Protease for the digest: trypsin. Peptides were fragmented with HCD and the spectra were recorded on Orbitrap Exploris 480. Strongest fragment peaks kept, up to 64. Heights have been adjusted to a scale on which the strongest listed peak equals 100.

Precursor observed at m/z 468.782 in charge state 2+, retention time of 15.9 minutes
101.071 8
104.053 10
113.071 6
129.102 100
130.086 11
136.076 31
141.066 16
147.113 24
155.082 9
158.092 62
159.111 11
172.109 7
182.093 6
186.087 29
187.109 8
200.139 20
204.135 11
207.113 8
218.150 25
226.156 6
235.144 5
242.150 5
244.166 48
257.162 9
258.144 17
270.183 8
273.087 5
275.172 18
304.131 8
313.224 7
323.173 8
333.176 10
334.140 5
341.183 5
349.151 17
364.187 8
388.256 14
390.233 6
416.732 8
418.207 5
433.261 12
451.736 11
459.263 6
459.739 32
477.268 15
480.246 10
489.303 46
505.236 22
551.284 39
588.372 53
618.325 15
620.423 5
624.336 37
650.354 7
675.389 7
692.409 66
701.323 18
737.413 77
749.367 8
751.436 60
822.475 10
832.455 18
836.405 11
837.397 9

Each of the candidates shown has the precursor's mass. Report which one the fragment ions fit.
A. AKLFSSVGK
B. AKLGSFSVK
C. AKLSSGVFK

Result: A, AKLFSSVGK. Count the b and y ions that match: 9 for A, 6 for B and 6 for C.

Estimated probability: 0.99
Fragment ions: 147.113 y1, 204.135 y2, 390.233 y4, 477.268 y5, 624.336 y6, 737.413 y7, 433.261 y8++, 200.139 b2, 313.224 b3, 129.102 y1-H2O, 130.086 y1-NH3, 187.109 y2-NH3
Probably mixed in: NAYVTIQK [z=2] - 186.087 b2, 275.172 y2, 349.151 b3, 388.256 y3, 489.303 y4, 588.372 y5, 751.436 y6, 822.475 y7